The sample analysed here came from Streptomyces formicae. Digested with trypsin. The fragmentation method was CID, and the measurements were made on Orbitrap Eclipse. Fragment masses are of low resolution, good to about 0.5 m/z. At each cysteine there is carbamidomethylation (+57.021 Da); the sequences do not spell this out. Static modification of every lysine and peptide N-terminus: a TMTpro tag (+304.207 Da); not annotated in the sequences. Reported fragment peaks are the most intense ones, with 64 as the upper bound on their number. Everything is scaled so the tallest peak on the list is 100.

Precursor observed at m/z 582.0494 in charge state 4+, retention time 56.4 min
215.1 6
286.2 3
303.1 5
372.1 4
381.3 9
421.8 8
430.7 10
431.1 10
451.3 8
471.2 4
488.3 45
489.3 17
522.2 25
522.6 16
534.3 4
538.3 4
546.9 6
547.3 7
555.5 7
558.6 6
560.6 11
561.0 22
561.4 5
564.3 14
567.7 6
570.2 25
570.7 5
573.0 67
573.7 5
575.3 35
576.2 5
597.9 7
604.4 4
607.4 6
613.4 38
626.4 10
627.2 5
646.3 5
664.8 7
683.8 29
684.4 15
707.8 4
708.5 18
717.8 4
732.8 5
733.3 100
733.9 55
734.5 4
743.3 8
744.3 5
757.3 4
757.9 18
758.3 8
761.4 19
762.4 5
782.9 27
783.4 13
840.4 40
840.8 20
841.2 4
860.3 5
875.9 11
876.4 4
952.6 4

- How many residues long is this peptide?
  20 residues.

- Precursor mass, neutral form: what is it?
  From (m/z − 1.00728) × 4 we get 2324.168 Da.

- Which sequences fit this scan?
  GGDPVEAHADLVVDASGQQR
Confidence in the match: confident

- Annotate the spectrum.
  y2-NH3 286.2; y2 303.1; y7++ 381.3; y8++ or b6++ 430.7; y3 431.1; y4 488.3; y4 iso1 489.3; b9++ 570.2; y5 575.3; y5 iso1 576.2; b4-H2O 613.4; y6 646.3; b11++ 683.8; b12++ 733.3; y7-H2O 743.3; y7 761.4; y7 iso1 762.4; b13++ 782.9; b14++ 840.4; y8 860.3; b15++ 875.9